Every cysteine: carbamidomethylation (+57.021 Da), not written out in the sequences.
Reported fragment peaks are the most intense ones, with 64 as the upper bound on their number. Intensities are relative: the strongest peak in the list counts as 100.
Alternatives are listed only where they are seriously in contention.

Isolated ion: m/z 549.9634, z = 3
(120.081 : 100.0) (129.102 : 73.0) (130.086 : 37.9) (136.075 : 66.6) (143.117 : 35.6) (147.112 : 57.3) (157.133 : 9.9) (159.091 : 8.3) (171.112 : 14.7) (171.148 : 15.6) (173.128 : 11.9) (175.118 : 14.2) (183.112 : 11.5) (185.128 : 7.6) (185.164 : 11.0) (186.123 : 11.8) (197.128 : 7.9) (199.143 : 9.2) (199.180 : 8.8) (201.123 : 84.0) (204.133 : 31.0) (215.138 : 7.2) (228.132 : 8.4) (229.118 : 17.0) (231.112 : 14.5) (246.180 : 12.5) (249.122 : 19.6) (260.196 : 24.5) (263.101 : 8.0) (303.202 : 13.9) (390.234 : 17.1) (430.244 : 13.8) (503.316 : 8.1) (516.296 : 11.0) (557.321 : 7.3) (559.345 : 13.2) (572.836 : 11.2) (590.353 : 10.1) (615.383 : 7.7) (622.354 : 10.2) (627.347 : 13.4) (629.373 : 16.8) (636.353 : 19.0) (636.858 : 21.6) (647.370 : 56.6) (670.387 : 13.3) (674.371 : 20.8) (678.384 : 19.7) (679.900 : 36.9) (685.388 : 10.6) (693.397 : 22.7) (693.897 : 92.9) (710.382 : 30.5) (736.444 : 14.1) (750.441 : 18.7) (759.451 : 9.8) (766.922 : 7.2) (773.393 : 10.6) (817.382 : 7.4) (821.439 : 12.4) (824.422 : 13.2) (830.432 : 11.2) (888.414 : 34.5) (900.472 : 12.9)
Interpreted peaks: 147.112 y1 +K, 204.133 y2 +G, 303.202 y3 +V, 390.234 y4 +S, 503.316 y5 +L, 590.353 y6 +S, 647.370 y7 +G, 636.858 y13++, 710.382 y14++ +M(ox), 766.922 y15++ +L, 229.118 b2 +DL, 817.382 b7, 888.414 b8 +A, 129.102 y1-H2O, 130.086 y1-NH3, 186.123 y2-H2O, 678.384 y14-CH4SO++, 824.422 b8-CH4SO, 201.123 a2
Ranking: {"DLM(ox)DRLGAIGSLSVGK": 0.99}
Elemental formula: C69H122N20O24S
Calculated mass: 1646.8662 Da
Bonds covered: 12 of 15
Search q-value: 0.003
Neutral mass: 1646.868 Da

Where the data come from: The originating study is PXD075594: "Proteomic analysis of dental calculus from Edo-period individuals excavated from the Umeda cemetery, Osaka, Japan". The sample: organism: Homo sapiens; material: dental calculus (archaeological). enzyme=trypsin. The instrument in this experiment was Q Exactive Plus; ions were fragmented by HCD.